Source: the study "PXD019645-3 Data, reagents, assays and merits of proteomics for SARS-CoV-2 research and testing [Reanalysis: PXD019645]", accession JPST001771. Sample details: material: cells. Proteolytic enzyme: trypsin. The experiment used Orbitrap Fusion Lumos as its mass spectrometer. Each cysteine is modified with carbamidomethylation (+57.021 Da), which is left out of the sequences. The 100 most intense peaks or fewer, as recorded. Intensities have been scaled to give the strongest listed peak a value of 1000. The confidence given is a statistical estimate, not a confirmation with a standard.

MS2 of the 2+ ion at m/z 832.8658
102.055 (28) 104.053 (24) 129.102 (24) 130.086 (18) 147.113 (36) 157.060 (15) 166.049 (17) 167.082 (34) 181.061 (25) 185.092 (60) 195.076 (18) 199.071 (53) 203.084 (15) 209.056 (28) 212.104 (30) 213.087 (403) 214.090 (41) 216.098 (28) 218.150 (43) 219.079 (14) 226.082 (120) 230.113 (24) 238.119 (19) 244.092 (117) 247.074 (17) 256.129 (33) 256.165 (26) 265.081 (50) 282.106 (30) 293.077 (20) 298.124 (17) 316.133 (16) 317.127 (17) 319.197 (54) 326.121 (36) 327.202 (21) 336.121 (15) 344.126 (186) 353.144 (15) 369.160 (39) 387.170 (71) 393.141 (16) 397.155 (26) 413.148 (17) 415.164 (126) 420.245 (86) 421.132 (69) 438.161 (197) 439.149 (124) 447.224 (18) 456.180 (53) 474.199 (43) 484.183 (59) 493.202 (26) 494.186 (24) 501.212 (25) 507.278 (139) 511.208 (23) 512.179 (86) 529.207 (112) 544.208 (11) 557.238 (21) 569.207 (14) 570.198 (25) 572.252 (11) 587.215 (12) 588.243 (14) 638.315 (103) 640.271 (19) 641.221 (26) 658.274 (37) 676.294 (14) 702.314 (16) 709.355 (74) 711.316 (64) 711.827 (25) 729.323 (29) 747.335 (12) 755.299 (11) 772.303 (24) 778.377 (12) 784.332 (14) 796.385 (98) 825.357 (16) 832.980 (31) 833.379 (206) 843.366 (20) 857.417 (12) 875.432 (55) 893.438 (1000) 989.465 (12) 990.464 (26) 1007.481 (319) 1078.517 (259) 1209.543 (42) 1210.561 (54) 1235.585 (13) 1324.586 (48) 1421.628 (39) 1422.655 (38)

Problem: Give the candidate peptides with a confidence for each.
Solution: ENPDMANPSAMSTTAK
Estimated confidence: confident

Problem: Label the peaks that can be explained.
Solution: 102.055 a1; 104.053 imm. M; 129.102 y1-H2O; 130.086 y1-NH3; 147.113 y1; 167.082 internal-PS-H2O; 185.092 internal-PS; 203.084 internal-MA; 212.104 internal-NP; 213.087 internal-PD; 214.090 internal-PD+i; 216.098 a2; 218.150 y2; 219.079 internal-MS; 226.082 b2-H2O; 238.119 internal-PSA-H2O; 244.092 b2; 247.074 internal-DM; 256.129 internal-PSA; 317.127 internal-MAN; 319.197 y3; 344.126 internal-PDM; 387.170 internal-PSAM; 415.164 internal-PDMA; 420.245 y4; 438.161 b4-H2O; 439.149 b4-NH3; 447.224 y9²⁺; 474.199 internal-PSAMS; 507.278 y5; 529.207 internal-PDMAN; 569.207 b5-H2O; 587.215 b5; 638.315 y6; 641.221 b6-NH3; 702.314 y14-H2O²⁺; 709.355 y7; 711.316 y14²⁺; 778.377 y8-H2O; 796.385 y8; 875.432 y9-H2O; 893.438 y9; 989.465 y10-H2O; 990.464 y10-NH3; 1007.481 y10; 1078.517 y11; 1324.586 y13; 1421.628 y14